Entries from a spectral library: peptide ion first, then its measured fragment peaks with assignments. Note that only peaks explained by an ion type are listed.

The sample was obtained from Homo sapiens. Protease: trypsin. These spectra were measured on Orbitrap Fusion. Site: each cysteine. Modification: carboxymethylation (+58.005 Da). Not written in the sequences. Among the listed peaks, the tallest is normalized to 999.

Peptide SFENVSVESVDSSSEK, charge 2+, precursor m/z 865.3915
peak_mz=207.113 relInt=568 ann=a2
peak_mz=235.108 relInt=280 ann=b2
peak_mz=244.092 relInt=129 ann=int. EN
peak_mz=364.152 relInt=176 ann=b3
peak_mz=478.201 relInt=175 ann=b4
peak_mz=537.258 relInt=255 ann=y5
peak_mz=560.233 relInt=156 ann=b5-NH3
peak_mz=577.266 relInt=228 ann=b5
peak_mz=652.283 relInt=253 ann=y6
peak_mz=838.379 relInt=405 ann=y8
peak_mz=949.418 relInt=135 ann=y9-H2O
peak_mz=967.424 relInt=577 ann=y9
peak_mz=1066.492 relInt=270 ann=y10
peak_mz=1153.530 relInt=999 ann=y11
How sure: firm, 99%

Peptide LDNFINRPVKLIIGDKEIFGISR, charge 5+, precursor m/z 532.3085
peak_mz=120.081 relInt=455 ann=immonium F
peak_mz=175.118 relInt=96 ann=y1
peak_mz=201.124 relInt=263 ann=a2
peak_mz=229.118 relInt=132 ann=b2
peak_mz=230.076 relInt=267 ann=int. DN
peak_mz=258.147 relInt=209 ann=int. KE
peak_mz=343.163 relInt=165 ann=b3
peak_mz=377.145 relInt=108 ann=int. DNF
peak_mz=432.258 relInt=779 ann=y4
peak_mz=579.328 relInt=999 ann=y5
peak_mz=599.347 relInt=111 ann=b10++
peak_mz=617.850 relInt=430 ann=y11++
peak_mz=655.875 relInt=111 ann=b11++
peak_mz=674.396 relInt=196 ann=y12++
peak_mz=685.746 relInt=123 ann=y18+++
peak_mz=686.081 relInt=228 ann=y18+++ 13C
peak_mz=692.411 relInt=597 ann=y6
peak_mz=723.439 relInt=170 ann=y19+++
peak_mz=723.776 relInt=314 ann=y19+++ 13C
peak_mz=772.458 relInt=205 ann=y20+++
peak_mz=821.458 relInt=326 ann=y7
peak_mz=1121.616 relInt=248 ann=y10
How sure: firm, 99%

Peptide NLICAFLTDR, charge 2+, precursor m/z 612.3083
peak_mz=120.081 relInt=16 ann=immonium F
peak_mz=158.093 relInt=13 ann=y1-NH3
peak_mz=175.119 relInt=190 ann=y1
peak_mz=187.144 relInt=37 ann=int. LT-CO
peak_mz=199.181 relInt=40 ann=int. LI-CO
peak_mz=200.139 relInt=818 ann=a2
peak_mz=211.108 relInt=13 ann=b2-NH3
peak_mz=215.139 relInt=18 ann=int. LT
peak_mz=227.175 relInt=18 ann=int. LI
peak_mz=228.134 relInt=369 ann=b2
peak_mz=233.059 relInt=28 ann=int. CA
peak_mz=247.111 relInt=37 ann=int. IC-CO
peak_mz=273.120 relInt=13 ann=y2-NH3
peak_mz=275.107 relInt=25 ann=int. IC
peak_mz=290.146 relInt=28 ann=y2
peak_mz=323.209 relInt=41 ann=b3-H2O
peak_mz=324.194 relInt=38 ann=b3-NH3
peak_mz=341.219 relInt=223 ann=b3
peak_mz=346.144 relInt=20 ann=int. ICA
peak_mz=374.169 relInt=27 ann=y3-NH3
peak_mz=380.129 relInt=43 ann=int. CAF
peak_mz=391.195 relInt=65 ann=y3
peak_mz=487.252 relInt=20 ann=y4-NH3
peak_mz=493.213 relInt=25 ann=int. ICAF
peak_mz=504.281 relInt=106 ann=y4
peak_mz=651.350 relInt=159 ann=y5
peak_mz=722.387 relInt=235 ann=y6
peak_mz=865.396 relInt=29 ann=y7-H2O
peak_mz=866.387 relInt=25 ann=y7-NH3
peak_mz=883.402 relInt=999 ann=y7
peak_mz=979.459 relInt=13 ann=y8-NH3
peak_mz=996.487 relInt=635 ann=y8
peak_mz=1109.564 relInt=12 ann=y9
How sure: firm, 99%

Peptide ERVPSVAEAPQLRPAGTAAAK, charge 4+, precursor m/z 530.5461
peak_mz=129.102 relInt=310 ann=y1-H2O
peak_mz=130.086 relInt=118 ann=y1-NH3
peak_mz=147.113 relInt=191 ann=y1
peak_mz=173.093 relInt=110 ann=int. TA
peak_mz=201.087 relInt=196 ann=int. AE
peak_mz=218.151 relInt=112 ann=y2
peak_mz=226.119 relInt=107 ann=int. PQ
peak_mz=289.190 relInt=70 ann=y3
peak_mz=370.212 relInt=100 ann=b7++
peak_mz=394.235 relInt=172 ann=y12+++
peak_mz=478.289 relInt=139 ann=y10++
peak_mz=495.310 relInt=68 ann=int. PQLR
peak_mz=541.315 relInt=76 ann=a5
peak_mz=551.298 relInt=245 ann=b5-H2O
peak_mz=569.309 relInt=449 ann=b5
peak_mz=590.850 relInt=999 ann=y12++
peak_mz=626.369 relInt=410 ann=y13++
peak_mz=640.383 relInt=243 ann=a6
peak_mz=650.370 relInt=66 ann=b6-H2O
peak_mz=668.380 relInt=530 ann=b6
peak_mz=690.891 relInt=269 ann=y14++
peak_mz=691.392 relInt=282 ann=y14++ 13C
peak_mz=726.406 relInt=297 ann=y15++
peak_mz=739.418 relInt=253 ann=b7
peak_mz=868.466 relInt=197 ann=b8
How sure: firm, 99%